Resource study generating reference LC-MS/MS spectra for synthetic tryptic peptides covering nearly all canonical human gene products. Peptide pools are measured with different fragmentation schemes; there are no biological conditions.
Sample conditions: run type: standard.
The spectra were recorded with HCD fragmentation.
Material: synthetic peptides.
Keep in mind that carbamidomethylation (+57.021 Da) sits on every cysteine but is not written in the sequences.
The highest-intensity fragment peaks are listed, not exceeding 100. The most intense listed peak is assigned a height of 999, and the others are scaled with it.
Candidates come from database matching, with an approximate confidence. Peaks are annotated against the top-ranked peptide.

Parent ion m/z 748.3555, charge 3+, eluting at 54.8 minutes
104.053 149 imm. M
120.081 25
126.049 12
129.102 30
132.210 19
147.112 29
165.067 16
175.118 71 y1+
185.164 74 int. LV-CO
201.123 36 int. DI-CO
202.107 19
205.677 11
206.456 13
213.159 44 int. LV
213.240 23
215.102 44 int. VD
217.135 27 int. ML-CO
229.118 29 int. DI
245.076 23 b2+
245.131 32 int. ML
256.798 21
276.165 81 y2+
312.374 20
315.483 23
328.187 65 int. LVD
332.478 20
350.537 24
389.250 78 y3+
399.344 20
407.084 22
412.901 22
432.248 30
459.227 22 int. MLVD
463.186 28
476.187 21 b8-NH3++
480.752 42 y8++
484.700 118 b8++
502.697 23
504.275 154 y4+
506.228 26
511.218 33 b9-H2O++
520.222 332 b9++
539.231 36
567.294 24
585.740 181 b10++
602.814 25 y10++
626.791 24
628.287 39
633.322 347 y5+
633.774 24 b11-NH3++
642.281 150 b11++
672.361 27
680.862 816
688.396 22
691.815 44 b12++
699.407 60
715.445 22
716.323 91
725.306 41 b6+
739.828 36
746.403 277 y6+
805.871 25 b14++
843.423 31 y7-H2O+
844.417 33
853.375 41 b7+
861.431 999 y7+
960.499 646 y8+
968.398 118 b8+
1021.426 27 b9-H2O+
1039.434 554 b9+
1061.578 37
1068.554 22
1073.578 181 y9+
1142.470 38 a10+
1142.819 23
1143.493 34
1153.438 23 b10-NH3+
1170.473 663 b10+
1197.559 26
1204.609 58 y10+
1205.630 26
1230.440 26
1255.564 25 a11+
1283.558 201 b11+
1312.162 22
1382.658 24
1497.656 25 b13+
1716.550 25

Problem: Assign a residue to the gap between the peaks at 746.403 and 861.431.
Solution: Here the gap is 115.028, a match for aspartate (D) with its residue mass of 115.027.

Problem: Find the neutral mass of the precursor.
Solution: First m/z − 1.00728, then × 3: 2242.045 Da.

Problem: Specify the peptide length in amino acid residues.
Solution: Residue count: 19.

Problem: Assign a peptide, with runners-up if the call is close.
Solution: DELHTEQDAMLVDIEDLTR
Reliability: 0.99

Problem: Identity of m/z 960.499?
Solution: For m/z 960.499, the assignment is y8+: the last 8 residues (VDIEDLTR), charge 1+.

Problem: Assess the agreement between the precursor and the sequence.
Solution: The theoretical value, m/z 748.3547, yields a relative error of +1.0 ppm.

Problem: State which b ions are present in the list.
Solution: b2, b6, b7, b8, b9, b10, b11, b12, b13 and b14.